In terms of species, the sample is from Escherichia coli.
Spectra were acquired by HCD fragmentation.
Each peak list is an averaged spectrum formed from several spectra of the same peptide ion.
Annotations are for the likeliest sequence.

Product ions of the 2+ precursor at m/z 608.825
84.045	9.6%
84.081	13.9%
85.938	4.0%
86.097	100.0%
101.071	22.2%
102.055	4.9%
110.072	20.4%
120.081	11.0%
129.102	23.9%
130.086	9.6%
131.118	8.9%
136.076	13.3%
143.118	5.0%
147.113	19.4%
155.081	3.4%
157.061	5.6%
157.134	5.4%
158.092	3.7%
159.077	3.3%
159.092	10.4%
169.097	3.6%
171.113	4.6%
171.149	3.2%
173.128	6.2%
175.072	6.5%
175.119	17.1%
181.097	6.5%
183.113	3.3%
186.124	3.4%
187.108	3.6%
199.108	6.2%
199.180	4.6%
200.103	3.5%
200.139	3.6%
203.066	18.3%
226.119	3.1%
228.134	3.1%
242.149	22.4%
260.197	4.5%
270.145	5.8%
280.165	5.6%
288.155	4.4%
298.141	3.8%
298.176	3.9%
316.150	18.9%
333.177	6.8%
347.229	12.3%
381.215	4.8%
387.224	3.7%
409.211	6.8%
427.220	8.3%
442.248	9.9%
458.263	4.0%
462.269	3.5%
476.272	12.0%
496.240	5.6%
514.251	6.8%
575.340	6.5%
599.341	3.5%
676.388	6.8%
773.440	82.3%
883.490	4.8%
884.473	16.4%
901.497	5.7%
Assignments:
mz,ion
147.113,y1 +K
260.197,y2 +L
347.229,y3 +S
476.272,y4 +E
575.340,y5 +V
676.388,y6 +T
773.440,y7 +P
387.224,y7^2
901.497,y8 +Q
203.066,b2 +SD
316.150,b3 +I
129.102,y1-H2O
130.086,y1-NH3
458.263,y4-H2O
883.490,y8-H2O
884.473,y8-NH3
442.248,y8-H2O^2
298.141,b3-H2O
175.072,a2
288.155,a3
171.113,int(PT-CO)
181.097,int(PT-H2O)
199.108,int(PT)
226.119,int(QP)
242.149,int(IQ)
280.165,int(PTV-H2O)
298.176,int(PTV)
427.220,int(PTVE)
514.251,int(PTVES)
84.045,E-H2O immonium
84.081,K-NH3 immonium
86.097,L/I immonium
101.071,Q immonium
102.055,E immonium
Candidate: SDIQPTVESLK
Confidence in the match: confident
Modifications: none
Molecular formula: C52H89N13O20
Calculated mass: 1215.6347 Da
Explained intensity: 73%
Protein match: Histidine-binding periplasmic protein (hisJ, P0AEU0)
Position in protein: 122-132